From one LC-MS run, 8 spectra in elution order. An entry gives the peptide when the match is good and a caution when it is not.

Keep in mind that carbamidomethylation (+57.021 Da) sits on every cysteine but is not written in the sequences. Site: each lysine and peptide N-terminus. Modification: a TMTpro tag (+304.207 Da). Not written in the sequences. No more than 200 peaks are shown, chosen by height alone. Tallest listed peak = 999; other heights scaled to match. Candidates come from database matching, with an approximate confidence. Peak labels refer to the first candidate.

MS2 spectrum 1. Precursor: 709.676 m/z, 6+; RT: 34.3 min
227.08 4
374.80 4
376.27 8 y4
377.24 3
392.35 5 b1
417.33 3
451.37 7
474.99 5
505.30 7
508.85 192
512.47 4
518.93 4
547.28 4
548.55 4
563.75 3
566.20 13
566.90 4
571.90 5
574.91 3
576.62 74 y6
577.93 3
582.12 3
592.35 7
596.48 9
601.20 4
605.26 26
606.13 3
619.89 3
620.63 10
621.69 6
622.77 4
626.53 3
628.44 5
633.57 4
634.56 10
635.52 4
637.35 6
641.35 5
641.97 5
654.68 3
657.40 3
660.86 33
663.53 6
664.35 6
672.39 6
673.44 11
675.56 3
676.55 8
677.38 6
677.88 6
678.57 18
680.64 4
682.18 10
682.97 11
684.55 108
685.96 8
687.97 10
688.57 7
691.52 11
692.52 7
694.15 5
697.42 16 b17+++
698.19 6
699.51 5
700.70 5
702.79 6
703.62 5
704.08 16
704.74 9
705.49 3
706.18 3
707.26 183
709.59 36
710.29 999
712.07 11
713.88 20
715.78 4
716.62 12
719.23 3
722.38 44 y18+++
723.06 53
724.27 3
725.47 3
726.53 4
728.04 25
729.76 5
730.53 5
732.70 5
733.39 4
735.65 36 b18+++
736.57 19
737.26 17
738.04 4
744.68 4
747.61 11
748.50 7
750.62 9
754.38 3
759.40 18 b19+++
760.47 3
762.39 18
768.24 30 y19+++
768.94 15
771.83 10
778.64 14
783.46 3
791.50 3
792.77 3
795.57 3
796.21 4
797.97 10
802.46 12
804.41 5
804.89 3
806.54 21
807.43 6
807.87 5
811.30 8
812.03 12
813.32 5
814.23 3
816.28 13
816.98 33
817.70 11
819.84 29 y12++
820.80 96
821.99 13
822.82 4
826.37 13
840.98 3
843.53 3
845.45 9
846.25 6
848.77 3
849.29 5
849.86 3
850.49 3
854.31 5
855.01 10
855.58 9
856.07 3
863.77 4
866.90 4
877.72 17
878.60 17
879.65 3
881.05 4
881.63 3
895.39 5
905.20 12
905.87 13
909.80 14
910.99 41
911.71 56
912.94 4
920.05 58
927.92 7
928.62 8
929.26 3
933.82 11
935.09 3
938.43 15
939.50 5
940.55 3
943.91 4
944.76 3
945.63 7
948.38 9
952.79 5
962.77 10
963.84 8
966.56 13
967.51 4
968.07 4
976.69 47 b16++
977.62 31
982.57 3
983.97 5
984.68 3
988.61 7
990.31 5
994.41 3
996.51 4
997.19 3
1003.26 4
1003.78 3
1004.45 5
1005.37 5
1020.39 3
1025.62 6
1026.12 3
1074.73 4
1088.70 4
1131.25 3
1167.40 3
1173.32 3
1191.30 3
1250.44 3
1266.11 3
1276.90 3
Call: SLDGAEFSRPASVSENHDAGPEGDKREDDAESGGR
Chance of being right: 99%
Also possible: none found
PTMs: only the fixed ones
Cleavages seen: 8 of 34
Taxon: Mus musculus

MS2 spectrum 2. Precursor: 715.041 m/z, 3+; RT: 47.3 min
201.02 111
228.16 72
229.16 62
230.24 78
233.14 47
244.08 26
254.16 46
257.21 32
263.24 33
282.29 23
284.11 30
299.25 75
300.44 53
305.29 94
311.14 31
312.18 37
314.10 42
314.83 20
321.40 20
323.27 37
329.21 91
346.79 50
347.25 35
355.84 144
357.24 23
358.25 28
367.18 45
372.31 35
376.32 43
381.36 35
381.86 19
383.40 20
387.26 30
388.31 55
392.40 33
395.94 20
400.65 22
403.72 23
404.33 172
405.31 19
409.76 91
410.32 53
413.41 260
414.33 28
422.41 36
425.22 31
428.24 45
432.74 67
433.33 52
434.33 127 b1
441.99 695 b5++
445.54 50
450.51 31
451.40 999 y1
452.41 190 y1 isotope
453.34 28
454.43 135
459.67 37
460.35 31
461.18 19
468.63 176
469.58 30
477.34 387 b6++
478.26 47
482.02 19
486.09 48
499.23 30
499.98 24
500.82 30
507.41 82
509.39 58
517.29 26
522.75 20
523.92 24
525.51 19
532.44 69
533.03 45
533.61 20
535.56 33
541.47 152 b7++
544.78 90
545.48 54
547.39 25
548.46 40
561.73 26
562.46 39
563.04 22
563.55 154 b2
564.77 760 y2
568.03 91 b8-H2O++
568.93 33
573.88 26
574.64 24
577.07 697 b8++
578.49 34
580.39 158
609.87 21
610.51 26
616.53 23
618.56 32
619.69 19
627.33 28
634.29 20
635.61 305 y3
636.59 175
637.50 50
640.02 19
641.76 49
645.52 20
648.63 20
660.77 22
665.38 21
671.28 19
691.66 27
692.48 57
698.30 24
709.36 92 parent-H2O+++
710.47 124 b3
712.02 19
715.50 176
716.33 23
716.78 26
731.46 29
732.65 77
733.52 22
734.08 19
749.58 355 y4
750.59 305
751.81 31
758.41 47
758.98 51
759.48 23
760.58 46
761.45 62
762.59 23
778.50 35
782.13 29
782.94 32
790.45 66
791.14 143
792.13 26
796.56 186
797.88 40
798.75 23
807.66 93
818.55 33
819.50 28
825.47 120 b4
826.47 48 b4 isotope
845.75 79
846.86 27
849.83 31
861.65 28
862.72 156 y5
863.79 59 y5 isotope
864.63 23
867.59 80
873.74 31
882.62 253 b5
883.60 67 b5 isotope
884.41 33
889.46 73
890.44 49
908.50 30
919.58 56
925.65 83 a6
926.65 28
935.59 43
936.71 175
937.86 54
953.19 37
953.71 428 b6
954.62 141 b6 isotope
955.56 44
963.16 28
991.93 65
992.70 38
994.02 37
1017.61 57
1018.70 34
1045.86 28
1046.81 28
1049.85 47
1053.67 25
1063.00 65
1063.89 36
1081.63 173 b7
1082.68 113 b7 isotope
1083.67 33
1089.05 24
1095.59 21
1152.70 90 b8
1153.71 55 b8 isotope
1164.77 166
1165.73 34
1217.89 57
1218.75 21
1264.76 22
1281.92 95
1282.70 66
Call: EEM(ox)DGAQAELNALK
Chance of being right: 99%
Also possible: none found
PTMs: oxidation on M3
Cleavages seen: 13 of 13
Taxon: Mus musculus

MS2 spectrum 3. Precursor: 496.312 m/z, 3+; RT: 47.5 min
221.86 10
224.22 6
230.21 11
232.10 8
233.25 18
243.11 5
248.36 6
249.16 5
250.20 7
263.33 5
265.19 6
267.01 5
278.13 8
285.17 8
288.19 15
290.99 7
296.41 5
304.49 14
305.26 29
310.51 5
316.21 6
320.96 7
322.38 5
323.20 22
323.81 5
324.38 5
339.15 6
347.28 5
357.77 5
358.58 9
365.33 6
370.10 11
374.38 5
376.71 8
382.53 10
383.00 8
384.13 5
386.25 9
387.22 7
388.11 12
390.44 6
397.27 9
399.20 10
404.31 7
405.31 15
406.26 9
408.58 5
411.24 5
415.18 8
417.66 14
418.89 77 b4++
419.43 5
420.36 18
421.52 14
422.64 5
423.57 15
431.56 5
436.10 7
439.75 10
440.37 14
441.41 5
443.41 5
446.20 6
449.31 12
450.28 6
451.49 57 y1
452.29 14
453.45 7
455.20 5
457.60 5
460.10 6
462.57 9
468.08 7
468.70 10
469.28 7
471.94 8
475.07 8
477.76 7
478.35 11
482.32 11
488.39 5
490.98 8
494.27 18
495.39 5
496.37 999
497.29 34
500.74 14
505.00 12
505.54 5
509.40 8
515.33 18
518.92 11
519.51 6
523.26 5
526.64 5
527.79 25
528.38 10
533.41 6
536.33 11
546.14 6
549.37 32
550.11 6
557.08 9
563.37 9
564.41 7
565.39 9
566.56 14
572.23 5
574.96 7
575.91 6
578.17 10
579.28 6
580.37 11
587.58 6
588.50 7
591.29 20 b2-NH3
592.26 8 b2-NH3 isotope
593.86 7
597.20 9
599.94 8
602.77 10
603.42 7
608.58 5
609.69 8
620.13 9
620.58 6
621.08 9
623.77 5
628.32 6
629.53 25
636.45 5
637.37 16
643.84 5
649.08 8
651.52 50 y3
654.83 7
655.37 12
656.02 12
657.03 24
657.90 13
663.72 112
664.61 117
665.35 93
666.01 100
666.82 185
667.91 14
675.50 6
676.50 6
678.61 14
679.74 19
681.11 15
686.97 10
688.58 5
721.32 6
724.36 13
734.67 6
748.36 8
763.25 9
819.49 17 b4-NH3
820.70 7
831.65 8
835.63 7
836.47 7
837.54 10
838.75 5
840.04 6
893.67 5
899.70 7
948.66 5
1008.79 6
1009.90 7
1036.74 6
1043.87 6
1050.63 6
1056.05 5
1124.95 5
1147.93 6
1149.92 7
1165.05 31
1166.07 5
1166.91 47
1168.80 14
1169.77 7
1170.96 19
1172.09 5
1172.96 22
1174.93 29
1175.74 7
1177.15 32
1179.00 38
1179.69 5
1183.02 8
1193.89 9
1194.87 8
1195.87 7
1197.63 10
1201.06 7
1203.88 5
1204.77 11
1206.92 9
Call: FRLDSLK
Chance of being right: 90%
Also possible: none found
PTMs: only the fixed ones
Cleavages seen: 2 of 6
Taxon: Mus musculus

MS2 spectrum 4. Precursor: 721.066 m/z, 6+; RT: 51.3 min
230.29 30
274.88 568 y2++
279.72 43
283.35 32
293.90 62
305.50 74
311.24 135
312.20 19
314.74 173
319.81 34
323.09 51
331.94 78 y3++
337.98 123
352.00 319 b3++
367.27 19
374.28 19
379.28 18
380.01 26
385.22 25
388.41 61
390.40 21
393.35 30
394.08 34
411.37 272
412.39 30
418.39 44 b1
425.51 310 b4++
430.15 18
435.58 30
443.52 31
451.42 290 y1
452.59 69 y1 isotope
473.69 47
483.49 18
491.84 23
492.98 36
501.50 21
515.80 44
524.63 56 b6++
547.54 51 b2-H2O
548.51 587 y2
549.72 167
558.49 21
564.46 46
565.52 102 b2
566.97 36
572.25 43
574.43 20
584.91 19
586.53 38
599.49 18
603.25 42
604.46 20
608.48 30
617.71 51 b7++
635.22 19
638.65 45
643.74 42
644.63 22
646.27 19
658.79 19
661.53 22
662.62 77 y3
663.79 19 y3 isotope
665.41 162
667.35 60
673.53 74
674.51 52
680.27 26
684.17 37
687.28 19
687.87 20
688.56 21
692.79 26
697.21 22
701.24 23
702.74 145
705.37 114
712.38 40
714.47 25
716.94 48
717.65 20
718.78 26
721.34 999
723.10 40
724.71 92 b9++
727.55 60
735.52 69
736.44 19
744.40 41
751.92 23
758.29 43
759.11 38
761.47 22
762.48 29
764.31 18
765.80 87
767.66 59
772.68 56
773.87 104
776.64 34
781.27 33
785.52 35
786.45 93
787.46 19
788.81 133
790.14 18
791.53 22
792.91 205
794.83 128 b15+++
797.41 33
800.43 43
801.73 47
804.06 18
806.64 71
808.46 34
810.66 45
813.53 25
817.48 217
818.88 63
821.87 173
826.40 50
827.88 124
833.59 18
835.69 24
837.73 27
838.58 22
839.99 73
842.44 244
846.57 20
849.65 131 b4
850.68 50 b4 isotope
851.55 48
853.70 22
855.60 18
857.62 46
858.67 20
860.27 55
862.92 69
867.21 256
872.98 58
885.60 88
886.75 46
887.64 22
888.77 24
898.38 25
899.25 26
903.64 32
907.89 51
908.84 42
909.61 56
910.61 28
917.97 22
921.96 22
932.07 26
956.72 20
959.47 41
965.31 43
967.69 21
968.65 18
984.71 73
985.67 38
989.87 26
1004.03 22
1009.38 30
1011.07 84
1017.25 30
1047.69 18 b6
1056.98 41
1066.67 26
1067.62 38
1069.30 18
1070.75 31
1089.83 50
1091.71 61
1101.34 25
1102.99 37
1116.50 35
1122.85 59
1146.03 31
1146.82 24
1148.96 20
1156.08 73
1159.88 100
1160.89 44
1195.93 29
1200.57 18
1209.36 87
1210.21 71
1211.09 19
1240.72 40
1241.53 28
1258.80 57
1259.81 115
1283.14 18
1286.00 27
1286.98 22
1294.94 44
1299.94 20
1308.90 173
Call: IM(ox)HFPTWVDLKGEDSVPDTVHHVVVPVNPK
Chance of being right: 99%
Also possible: none found
PTMs: oxidation on M2
Cleavages seen: 11 of 29
Taxon: Mus musculus

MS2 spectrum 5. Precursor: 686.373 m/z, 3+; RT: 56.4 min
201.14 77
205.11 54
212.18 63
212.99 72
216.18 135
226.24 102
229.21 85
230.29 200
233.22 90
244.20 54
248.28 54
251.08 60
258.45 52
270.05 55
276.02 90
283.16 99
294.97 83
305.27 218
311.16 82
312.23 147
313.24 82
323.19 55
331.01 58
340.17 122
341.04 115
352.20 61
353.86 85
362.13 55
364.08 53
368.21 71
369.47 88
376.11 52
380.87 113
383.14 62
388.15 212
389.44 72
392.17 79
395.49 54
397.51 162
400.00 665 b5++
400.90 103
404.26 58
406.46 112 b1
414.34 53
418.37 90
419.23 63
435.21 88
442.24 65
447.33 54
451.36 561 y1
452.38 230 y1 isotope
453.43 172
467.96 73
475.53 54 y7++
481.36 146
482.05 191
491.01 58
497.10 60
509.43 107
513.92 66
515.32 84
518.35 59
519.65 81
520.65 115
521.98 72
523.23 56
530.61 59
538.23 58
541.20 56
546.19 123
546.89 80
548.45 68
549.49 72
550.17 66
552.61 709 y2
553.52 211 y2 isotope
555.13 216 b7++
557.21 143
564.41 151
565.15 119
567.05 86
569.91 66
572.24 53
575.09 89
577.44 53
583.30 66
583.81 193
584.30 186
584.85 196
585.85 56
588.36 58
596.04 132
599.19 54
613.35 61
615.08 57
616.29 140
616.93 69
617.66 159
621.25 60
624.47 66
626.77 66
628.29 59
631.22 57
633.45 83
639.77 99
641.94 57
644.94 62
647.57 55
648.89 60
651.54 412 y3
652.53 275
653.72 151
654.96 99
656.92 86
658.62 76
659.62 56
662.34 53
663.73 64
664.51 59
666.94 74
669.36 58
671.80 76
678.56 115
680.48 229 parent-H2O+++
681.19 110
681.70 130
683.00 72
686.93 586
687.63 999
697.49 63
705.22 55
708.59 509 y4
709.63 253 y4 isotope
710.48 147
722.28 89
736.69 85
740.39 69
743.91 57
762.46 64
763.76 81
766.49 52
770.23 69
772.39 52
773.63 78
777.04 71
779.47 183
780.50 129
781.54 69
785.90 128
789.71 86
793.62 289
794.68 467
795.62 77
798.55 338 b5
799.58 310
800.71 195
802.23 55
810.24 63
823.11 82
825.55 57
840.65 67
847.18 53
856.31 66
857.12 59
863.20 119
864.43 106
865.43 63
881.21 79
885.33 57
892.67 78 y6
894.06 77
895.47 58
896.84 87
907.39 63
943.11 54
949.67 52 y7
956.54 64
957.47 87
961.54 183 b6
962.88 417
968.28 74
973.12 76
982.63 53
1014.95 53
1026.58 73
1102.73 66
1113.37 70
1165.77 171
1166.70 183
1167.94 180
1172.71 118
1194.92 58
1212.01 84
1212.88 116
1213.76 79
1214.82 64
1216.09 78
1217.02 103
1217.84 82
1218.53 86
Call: TGGMM(ox)YFGLAGVTK
Chance of being right: 55%
Also possible: TGGM(ox)MYFGLAGVTK (40%)
Taxon: Mus musculus

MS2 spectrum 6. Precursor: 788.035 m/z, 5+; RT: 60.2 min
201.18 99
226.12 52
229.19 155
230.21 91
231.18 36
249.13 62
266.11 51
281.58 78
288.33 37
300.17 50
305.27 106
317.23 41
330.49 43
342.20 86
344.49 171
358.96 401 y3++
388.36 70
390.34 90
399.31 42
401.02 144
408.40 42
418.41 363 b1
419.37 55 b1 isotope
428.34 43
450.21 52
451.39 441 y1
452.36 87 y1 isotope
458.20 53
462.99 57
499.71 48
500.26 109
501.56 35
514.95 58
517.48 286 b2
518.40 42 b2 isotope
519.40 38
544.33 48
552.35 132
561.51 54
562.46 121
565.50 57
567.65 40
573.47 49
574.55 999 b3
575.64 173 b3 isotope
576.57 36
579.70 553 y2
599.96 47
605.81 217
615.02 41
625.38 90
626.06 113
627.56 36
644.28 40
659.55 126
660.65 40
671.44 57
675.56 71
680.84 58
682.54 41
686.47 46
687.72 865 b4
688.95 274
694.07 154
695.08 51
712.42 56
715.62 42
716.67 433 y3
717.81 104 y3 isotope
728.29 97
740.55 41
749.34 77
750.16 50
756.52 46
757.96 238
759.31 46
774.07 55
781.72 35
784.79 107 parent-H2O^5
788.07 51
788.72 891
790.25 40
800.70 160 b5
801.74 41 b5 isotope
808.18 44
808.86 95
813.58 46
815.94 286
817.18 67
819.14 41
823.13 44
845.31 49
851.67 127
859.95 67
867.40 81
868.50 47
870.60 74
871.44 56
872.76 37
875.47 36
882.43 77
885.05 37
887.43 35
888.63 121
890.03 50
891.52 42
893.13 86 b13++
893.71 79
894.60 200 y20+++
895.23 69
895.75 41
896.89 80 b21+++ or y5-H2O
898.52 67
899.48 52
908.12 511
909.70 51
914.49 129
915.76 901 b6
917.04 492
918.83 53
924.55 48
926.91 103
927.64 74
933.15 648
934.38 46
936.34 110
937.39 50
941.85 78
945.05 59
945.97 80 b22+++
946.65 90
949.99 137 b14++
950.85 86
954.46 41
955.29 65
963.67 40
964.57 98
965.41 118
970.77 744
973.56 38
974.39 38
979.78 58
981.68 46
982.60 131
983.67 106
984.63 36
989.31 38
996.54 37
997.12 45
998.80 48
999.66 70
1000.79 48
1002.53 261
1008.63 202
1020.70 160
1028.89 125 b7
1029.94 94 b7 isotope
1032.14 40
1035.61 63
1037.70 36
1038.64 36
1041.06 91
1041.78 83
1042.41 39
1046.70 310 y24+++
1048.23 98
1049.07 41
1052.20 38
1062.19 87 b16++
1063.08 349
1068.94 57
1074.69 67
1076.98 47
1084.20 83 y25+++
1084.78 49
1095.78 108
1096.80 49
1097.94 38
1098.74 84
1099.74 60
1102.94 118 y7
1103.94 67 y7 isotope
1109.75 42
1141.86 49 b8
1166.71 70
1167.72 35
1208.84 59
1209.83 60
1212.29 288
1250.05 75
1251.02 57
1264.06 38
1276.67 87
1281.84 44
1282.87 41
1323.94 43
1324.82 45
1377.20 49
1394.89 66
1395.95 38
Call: LVGILDILDEENRLPQPSDQHFTSVVHQK
Chance of being right: 99%
Also possible: none found
PTMs: only the fixed ones
Cleavages seen: 16 of 28
Taxon: Mus musculus

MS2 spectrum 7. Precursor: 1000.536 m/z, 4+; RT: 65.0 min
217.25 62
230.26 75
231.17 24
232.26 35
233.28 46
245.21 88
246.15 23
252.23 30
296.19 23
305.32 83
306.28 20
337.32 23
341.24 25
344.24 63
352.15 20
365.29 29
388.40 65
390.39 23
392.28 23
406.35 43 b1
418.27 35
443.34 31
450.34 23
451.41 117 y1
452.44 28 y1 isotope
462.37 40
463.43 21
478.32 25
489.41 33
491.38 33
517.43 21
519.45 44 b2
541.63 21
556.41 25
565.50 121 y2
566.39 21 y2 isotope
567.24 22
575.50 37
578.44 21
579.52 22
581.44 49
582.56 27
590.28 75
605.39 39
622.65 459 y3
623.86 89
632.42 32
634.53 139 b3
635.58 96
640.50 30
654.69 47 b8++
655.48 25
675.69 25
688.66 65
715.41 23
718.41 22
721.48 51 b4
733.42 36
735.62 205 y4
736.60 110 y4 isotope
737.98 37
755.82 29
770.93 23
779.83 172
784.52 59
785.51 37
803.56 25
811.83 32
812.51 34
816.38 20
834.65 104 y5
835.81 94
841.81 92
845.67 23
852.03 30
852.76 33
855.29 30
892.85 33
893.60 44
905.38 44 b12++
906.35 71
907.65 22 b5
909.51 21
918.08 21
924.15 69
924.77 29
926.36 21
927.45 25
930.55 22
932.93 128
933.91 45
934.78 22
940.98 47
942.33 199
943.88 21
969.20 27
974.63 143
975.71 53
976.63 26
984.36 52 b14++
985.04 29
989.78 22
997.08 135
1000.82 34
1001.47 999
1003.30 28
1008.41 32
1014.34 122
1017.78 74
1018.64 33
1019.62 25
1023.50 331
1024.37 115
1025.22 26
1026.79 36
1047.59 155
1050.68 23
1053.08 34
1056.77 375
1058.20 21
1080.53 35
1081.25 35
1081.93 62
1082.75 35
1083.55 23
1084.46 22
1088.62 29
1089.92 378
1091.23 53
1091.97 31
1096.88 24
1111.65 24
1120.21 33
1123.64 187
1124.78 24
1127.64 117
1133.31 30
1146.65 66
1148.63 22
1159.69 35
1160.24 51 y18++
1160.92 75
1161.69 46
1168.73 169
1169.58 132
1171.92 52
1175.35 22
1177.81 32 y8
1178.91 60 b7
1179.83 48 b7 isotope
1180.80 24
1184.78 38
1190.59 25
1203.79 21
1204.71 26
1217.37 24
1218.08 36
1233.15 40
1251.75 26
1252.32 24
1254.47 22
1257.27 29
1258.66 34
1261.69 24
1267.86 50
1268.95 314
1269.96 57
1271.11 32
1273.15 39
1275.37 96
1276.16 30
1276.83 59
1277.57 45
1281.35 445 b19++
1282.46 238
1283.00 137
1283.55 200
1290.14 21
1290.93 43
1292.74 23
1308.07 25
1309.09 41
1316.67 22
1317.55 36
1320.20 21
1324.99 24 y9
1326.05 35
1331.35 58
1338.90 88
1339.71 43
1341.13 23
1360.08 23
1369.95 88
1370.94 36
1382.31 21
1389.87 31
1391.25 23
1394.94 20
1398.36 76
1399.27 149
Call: TLDSWRDEFLIQASPRDPENFPFVVLGNK
Chance of being right: 99%
Also possible: none found
PTMs: only the fixed ones
Cleavages seen: 18 of 28
Taxon: Mus musculus

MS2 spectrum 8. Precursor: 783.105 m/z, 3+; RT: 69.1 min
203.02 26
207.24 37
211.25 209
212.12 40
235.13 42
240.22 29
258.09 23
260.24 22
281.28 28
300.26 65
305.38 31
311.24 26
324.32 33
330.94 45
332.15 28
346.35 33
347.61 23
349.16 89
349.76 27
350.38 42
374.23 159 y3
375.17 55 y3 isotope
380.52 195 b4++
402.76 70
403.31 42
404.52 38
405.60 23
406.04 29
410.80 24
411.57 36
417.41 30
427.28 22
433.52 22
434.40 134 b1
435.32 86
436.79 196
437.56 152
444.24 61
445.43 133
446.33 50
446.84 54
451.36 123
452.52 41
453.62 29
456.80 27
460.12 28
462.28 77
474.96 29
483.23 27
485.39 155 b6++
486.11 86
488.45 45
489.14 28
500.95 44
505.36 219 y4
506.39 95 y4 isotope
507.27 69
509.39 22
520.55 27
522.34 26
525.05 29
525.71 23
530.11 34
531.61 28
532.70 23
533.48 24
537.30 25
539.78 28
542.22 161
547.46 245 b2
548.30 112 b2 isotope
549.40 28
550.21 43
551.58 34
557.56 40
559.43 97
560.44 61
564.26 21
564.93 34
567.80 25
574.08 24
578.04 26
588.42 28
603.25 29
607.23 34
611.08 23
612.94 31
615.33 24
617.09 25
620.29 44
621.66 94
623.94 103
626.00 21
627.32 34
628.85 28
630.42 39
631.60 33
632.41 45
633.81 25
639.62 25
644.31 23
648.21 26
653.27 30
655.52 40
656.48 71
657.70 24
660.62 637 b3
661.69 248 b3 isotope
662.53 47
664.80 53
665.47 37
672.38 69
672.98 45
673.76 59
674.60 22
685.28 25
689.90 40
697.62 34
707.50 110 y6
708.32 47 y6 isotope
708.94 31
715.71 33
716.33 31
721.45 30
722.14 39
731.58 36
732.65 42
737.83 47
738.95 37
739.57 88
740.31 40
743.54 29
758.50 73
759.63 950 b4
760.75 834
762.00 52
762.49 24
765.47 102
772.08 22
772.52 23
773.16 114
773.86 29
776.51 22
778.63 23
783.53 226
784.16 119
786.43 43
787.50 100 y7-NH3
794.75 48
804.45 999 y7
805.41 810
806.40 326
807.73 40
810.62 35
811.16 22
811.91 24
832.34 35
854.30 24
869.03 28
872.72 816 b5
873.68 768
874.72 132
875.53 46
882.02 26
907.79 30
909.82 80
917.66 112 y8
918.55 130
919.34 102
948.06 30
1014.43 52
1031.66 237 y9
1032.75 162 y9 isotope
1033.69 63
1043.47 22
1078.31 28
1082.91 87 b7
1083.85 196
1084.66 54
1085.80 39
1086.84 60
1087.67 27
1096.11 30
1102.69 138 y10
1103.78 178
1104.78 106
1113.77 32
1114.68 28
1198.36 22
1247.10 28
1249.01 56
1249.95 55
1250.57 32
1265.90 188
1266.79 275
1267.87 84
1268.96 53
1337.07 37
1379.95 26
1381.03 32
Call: ELLVLPIYANLPSDMQAR
Chance of being right: 99%
Also possible: none found
PTMs: only the fixed ones
Cleavages seen: 14 of 17

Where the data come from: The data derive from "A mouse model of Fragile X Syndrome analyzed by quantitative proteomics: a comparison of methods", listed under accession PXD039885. This one is from Mus musculus. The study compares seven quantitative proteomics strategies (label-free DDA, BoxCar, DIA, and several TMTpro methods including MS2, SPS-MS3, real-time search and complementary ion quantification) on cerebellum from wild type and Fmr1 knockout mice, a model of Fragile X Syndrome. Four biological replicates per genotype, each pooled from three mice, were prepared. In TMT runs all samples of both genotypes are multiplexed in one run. Sample conditions: material: cerebellum; tmt mix: wild type and Fmr1 knockout. Protease for the digest: trypsin. Spectra from Orbitrap Eclipse, fragmentation method HCD. Expect fragment mass errors of up to 0.5 m/z.